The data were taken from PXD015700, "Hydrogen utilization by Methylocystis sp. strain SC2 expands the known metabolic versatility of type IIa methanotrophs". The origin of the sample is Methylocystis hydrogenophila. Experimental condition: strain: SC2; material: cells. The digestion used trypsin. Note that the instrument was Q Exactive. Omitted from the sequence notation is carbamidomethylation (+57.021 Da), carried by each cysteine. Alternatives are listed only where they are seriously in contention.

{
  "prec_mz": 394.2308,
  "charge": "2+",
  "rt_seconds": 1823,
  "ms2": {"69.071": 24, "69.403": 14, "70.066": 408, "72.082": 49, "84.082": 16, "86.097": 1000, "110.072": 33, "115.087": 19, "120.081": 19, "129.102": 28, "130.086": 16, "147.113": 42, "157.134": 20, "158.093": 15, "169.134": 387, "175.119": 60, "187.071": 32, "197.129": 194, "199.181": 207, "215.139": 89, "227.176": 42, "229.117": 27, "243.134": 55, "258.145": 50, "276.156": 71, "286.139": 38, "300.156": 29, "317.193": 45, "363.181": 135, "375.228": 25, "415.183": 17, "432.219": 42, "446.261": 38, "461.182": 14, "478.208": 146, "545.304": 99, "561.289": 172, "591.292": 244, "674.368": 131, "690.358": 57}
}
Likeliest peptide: IIDAVEK
Posterior probability: 0.65
Not ruled out: ILDAVEK, 0.35
Peak assignments (first sequence):
86.097 → Imm-L/I
199.181 → a2
561.289 → y5
674.368 → y6
276.156 → y2
258.145 → y2-H2O
72.082 → Imm-V
147.113 → y1
227.176 → b2
286.139 → int DAV
446.261 → y4
187.071 → int DA
300.156 → int IDA
129.102 → y1-H2O
229.117 → int ID
375.228 → y3
415.183 → int DAVE
84.082 → Imm-K-NH3
130.086 → y1-NH3